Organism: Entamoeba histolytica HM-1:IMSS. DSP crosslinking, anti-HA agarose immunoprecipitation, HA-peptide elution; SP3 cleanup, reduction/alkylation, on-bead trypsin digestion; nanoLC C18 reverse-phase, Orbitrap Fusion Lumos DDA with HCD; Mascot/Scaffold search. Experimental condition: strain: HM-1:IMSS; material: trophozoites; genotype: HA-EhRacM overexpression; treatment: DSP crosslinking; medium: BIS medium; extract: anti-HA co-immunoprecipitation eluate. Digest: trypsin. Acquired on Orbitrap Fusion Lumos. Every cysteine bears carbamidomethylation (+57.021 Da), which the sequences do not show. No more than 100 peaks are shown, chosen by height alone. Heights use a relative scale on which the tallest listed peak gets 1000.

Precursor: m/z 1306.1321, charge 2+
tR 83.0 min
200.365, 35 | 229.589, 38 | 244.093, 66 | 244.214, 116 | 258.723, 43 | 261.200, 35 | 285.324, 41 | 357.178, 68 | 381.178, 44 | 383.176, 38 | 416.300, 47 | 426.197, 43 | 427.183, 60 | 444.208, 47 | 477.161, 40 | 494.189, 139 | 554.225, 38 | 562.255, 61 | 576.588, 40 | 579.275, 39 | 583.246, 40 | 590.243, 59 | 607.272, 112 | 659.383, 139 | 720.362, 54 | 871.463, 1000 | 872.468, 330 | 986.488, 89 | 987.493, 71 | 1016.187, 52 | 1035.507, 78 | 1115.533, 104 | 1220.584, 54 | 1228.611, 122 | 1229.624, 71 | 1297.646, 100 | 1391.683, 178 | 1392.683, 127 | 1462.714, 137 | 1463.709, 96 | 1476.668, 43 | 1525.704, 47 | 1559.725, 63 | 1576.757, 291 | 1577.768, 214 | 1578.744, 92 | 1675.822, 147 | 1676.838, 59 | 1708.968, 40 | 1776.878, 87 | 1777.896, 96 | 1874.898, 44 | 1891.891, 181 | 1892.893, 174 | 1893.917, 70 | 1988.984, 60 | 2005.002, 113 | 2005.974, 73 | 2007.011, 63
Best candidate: YSNELLDTVNAYLEDPDNEKLR (prob. 0.99)
Monoisotopic mass: 2610.2449 Da
Precursor mass error: +1.8 ppm
Backbone bonds with an ion: 14 of 21
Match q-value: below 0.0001
Protein match: Uncharacterized protein (EHI_083620, C4M946)
Position in protein: 211-232
Taxon: Entamoeba histolytica
Interpreted peaks: 244.093: int(NE), 357.178: int(NEL), 416.300: y3, 444.208: int(SNEL), 477.161: b4-NH3, 494.189: b4, 579.275: a5, 590.243: b5-NH3, 607.272: b5, 659.383: y5, 720.362: b6, 871.463: y7, 872.468: y7 M+1, 986.488: y8, 987.493: y8 M+1, 1035.507: b9, 1115.533: y9, 1220.584: b11, 1228.611: y10, 1229.624: y10 M+1, 1391.683: y11, 1392.683: y11 M+1, 1462.714: y12, 1463.709: y12 M+1, 1559.725: y13-NH3, 1576.757: y13, 1577.768: y13 M+1, 1675.822: y14, 1676.838: y14 M+1, 1776.878: y15, 1777.896: y15 M+1, 1874.898: y16-NH3, 1891.891: y16, 1892.893: y16 M+1, 2005.002: y17